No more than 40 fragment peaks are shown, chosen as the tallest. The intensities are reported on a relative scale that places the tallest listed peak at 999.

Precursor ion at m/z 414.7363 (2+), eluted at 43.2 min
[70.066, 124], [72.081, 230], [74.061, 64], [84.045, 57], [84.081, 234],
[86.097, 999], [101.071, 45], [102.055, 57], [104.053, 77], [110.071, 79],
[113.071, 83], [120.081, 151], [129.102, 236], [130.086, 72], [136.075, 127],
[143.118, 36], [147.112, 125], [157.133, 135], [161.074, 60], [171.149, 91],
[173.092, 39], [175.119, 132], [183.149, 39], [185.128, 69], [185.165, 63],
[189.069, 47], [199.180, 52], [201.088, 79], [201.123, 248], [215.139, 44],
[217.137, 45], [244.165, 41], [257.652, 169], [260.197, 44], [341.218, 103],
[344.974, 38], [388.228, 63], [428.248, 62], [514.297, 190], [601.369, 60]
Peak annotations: imm. P (70.066), imm. V (72.081), imm. K-NH3 (84.081), imm. L/I (86.097), imm. M (104.053), y1-H2O+ (129.102), y1-NH3+ (130.086), y1+ (147.112), a2+ (161.074), b2+ (189.069), y2+ (244.165), y3+ (341.218), y4+ (428.248)
Top candidate: GMIVSPPK
Confidence: 99%
PTMs: none
Mass error: +0.6 ppm
Share of listed intensity explained: 51%
Bond coverage: 5 of 7
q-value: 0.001
Neutral mass: 827.458 Da
Order not shown by the fragments: G1-M2, I3-V4

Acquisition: Protease for the digest: trypsin.